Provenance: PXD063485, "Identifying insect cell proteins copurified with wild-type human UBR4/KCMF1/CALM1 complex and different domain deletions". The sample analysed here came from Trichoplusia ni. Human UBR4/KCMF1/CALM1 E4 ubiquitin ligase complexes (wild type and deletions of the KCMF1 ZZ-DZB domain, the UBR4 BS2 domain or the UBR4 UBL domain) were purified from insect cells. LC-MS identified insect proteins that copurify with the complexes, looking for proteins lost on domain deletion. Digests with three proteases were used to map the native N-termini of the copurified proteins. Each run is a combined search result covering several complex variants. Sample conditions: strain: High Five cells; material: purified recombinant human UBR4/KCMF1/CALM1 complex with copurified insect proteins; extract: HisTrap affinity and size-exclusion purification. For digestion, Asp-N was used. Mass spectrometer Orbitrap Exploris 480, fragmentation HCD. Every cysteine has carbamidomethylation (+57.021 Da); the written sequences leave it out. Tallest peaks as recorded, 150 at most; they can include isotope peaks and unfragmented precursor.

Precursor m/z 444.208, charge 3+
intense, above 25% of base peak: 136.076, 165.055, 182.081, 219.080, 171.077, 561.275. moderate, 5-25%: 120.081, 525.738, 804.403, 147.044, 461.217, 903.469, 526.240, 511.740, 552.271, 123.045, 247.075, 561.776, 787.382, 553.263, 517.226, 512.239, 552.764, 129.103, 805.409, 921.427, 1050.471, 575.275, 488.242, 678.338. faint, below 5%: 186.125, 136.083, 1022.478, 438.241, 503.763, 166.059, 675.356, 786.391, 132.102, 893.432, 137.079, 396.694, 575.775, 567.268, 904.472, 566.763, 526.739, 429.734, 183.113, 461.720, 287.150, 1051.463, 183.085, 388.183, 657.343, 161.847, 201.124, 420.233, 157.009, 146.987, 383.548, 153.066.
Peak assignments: [(182.081, "y1"), (247.075, "b2"), (678.338, "b5"), (396.694, "b6 2+"), (921.427, "b7"), (461.217, "b7 2+"), (1050.471, "b8"), (525.738, "b8 2+"), (575.275, "b9 2+"), (388.183, "b6-NH3 2+"), (517.226, "b8-NH3 2+"), (566.763, "b9-NH3 2+"), (219.080, "a2"), (893.432, "a7"), (1022.478, "a8"), (120.081, "Imm-F"), (136.076, "Imm-Y"), (137.079, "Imm-Y isotope"), (183.085, "y1 isotope"), (461.720, "b7 2+ isotope"), (526.240, "b8 2+ isotope"), (526.739, "b8 2+ 2nd isotope"), (567.268, "b9-NH3 2+ isotope"), (575.775, "b9 2+ isotope")]
Proposed sequence: DMFRKNEEVY (99%)
Chemical formula: C58H87N15O19S; Bonds covered: 6 of 9; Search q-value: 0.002; Measured neutral mass: 1329.602 Da; Termini: one end was not made by the enzyme; Stretches of unproven order: D1-M2, F3-K5